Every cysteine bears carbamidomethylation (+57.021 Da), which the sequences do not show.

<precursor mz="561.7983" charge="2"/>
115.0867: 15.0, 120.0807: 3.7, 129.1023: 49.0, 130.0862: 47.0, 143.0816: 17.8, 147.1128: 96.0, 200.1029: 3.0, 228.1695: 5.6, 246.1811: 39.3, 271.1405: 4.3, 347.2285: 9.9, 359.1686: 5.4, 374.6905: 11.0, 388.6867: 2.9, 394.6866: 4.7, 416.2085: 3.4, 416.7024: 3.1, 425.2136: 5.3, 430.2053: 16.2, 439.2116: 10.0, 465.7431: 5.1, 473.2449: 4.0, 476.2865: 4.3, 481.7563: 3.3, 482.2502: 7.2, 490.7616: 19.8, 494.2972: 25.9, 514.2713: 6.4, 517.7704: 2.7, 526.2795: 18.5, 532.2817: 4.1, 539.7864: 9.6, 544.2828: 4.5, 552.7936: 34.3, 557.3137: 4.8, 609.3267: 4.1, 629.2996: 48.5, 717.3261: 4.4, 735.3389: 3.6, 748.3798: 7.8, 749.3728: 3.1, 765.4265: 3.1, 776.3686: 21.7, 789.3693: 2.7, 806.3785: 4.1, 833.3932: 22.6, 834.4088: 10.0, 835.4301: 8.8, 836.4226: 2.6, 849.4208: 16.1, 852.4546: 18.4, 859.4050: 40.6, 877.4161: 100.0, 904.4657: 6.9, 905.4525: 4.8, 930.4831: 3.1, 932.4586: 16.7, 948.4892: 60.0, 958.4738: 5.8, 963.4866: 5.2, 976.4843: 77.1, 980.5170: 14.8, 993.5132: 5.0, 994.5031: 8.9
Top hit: AAQSRDFTVK
ID confidence: secure
Modified residues: none
Elemental formula: C48H79N15O16
Precursor mass error: -0.8 ppm
Matched intensity: 84%
Precursor neutral mass: 1121.582 Da
Order not shown by the fragments: none
Ion assignments:
115.09: a2
120.08: imm. F
129.10: y1-H2O
130.09: y1-NH3
143.08: b2
147.11: y1
200.10: internal AQ
228.17: y2-H2O
246.18: y2
271.14: b3
347.23: y3
359.17: internal SRD
388.69: b7++
430.21: b8-H2O++
439.21: b8++
476.29: y4-H2O
481.76: y8-H2O++
482.25: y8-NH3++
490.76: y8++
494.30: y4
514.27: b5
517.77: y9-NH3++
526.28: y9++
552.79: precursor-H2O++
609.33: y5
629.30: b6
765.43: y6
776.37: b7
835.43: y7-NH3
849.42: a8
852.45: y7
859.41: b8-H2O
877.42: b8
948.49: a9
958.47: b9-H2O
963.49: y8-NH3
976.48: b9
980.52: y8

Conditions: The sample: run type: standard. Fragmented using HCD. Sample: chemically synthesised peptides.